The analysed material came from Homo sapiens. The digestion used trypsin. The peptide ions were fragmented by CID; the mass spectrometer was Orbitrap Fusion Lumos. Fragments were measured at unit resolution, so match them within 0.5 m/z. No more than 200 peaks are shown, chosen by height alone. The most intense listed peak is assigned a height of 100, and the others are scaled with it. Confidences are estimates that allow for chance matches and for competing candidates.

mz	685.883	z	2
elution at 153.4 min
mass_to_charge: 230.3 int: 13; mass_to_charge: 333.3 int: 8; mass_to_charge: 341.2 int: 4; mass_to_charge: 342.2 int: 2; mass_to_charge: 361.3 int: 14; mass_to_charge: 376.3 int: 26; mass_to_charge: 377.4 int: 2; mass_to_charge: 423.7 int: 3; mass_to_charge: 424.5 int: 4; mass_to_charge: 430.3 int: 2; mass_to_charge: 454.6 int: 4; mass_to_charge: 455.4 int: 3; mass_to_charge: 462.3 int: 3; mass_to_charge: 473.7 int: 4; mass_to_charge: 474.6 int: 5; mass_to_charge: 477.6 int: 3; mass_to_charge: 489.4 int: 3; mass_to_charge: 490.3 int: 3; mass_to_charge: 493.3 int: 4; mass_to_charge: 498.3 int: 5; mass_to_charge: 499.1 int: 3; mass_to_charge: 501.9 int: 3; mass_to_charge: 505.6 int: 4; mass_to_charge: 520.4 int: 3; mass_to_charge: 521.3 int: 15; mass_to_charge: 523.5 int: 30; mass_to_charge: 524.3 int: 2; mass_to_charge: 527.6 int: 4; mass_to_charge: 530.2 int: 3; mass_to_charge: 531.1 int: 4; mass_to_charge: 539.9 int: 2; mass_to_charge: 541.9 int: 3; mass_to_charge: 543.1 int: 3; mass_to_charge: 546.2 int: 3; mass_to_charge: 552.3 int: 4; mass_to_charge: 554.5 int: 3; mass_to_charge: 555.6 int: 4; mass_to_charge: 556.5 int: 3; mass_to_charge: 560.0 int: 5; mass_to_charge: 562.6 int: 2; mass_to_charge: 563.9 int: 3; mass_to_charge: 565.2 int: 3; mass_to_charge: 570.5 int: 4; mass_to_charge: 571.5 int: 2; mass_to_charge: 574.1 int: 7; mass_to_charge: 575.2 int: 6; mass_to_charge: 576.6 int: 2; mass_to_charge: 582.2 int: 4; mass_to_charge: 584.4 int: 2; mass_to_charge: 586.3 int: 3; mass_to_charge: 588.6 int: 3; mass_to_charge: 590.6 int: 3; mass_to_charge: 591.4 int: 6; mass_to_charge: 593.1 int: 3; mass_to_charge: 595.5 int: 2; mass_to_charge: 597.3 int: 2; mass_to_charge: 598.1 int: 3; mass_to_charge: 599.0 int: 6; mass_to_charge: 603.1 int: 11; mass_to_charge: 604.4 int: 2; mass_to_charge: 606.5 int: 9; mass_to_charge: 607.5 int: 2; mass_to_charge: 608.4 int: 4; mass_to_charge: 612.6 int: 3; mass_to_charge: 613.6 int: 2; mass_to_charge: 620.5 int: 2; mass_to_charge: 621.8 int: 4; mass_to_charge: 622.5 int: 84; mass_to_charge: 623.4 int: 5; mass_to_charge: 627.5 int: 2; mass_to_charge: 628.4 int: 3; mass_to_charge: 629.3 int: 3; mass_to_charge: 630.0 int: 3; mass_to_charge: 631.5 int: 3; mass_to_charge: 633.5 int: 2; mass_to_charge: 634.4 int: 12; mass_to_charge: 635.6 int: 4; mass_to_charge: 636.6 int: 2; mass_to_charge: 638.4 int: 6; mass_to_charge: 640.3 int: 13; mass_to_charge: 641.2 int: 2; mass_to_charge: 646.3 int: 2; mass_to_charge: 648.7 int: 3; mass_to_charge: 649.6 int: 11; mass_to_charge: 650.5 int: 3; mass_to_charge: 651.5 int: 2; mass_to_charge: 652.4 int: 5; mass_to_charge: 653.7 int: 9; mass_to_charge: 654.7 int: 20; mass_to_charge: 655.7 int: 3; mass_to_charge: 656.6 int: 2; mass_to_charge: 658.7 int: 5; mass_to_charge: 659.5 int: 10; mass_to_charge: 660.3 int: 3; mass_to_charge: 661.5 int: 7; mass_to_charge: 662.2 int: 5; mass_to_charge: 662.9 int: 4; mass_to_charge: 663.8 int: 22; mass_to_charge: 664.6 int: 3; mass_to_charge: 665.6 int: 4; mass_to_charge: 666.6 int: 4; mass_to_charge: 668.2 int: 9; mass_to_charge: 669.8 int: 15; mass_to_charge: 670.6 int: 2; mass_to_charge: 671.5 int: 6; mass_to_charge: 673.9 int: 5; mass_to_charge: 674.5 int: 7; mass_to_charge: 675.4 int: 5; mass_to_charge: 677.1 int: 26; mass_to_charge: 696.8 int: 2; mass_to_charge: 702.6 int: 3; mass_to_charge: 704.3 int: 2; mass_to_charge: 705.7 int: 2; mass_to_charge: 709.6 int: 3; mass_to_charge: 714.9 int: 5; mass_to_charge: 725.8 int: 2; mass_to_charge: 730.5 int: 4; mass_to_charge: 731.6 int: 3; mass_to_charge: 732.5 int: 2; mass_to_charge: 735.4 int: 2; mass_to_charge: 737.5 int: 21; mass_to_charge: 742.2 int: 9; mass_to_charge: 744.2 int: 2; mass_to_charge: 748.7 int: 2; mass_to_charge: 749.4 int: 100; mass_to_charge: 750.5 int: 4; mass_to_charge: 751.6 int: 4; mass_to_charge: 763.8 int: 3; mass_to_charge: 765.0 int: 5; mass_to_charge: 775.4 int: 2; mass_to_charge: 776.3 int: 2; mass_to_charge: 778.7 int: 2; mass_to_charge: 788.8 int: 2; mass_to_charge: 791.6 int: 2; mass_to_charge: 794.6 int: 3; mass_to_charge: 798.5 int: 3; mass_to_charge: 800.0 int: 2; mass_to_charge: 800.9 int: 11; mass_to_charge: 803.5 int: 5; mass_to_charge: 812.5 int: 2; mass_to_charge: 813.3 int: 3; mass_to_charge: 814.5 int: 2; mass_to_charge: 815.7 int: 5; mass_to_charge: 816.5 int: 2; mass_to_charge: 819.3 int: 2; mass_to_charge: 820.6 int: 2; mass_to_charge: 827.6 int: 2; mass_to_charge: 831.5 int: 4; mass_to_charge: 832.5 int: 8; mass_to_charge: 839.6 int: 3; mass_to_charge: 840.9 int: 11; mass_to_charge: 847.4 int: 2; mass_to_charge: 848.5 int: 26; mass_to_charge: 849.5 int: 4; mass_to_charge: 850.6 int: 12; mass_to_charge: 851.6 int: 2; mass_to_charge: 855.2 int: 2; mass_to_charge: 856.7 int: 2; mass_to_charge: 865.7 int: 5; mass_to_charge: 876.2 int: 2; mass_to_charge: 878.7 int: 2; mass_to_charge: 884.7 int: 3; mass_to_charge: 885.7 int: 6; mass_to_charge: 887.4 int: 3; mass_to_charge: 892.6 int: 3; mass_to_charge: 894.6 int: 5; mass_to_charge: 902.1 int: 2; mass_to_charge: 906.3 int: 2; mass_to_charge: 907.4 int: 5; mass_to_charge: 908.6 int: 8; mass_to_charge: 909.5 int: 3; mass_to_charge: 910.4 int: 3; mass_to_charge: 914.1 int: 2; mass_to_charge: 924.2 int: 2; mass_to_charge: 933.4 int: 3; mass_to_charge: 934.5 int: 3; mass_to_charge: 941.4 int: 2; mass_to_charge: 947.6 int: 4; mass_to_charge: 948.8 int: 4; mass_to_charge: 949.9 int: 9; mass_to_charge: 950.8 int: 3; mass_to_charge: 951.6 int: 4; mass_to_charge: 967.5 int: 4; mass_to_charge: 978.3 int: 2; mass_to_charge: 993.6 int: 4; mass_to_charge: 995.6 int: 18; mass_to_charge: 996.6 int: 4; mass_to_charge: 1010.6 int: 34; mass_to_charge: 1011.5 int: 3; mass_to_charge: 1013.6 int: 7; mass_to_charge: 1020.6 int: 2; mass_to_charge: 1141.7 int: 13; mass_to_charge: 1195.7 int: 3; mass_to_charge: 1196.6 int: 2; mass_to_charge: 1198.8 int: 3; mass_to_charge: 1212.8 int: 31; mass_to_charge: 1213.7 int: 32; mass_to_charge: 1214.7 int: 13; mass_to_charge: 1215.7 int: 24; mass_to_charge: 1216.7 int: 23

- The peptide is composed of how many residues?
  Peptide length = 7 residues.

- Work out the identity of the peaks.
  376.3 y1 +K[TMT6plex], 523.5 y2 +F, 622.5 y3 +V, 737.5 y4 +D, 850.6 y5 +L, 1010.6 y6 +C[Carbamidomethyl], 361.3 b1 +[TMT6plex]-M, 521.3 b2 +C[Carbamidomethyl], 634.4 b3 +L, 749.4 b4 +D, 848.5 b5 +V, 995.6 b6 +F, 333.3 a1, 493.3 a2, 606.5 a3, 677.1 parent-H2O^2, 377.4 y1 13C, 524.3 y2 13C, 623.4 y3 13C, 635.6 b3 13C, 750.5 b4 13C, 849.5 b5 13C, 851.6 y5 13C, 996.6 b6 13C, 1011.5 y6 13C

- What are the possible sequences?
  1. [TMT6plex]-MC[Carbamidomethyl]LDVFK[TMT6plex] | 0.99

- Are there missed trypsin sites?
  Zero.

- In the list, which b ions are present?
  b1, b2, b3, b4, b5 and b6.

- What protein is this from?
  Pentatricopeptide repeat-containing protein 1, mitochondrial (PTCD1, O75127), residues 265 to 271.